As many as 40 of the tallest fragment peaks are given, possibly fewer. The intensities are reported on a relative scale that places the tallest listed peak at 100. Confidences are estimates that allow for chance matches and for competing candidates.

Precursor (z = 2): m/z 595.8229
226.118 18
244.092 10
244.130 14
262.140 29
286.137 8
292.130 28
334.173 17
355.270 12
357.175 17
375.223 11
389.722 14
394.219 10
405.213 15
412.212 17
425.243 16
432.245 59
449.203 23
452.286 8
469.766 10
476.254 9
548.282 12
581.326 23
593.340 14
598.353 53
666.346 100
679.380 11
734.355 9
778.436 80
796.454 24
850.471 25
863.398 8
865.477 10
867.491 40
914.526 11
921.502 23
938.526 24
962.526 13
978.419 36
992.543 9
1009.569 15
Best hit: PTAAAIAYGLDK (99%)
Modifications: none
Calculated mass: 1189.6343 Da
Mass error: -2.6 ppm
Share of listed intensity explained: 41%
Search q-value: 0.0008
Cleavage: one end was not made by the enzyme
Order not fixed by the main ion series: P1-T2, A5-I6, A7-Y8, D11-K12
Peak labels: y(2)-H2O 244.13, y(2) 262.14, internal GLD 286.14, internal AYG 292.13, internal YGL 334.17, y(3) 375.22, internal IAYG 405.21, y(4) 432.25, internal YGLD 449.20, y(6) 666.35, y(8) 850.47, y(9) 921.50, y(10) 992.54

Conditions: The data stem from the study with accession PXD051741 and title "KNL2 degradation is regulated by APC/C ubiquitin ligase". The biological source of the sample is Arabidopsis thaliana. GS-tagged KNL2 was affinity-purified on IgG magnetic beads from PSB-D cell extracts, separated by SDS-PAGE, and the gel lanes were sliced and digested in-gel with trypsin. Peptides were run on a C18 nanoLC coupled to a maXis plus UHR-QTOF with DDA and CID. Sample conditions: extract: IgG bead affinity purification, in-gel tryptic digest. Protease: trypsin. The mass spectrometer used for acquisition was maXis.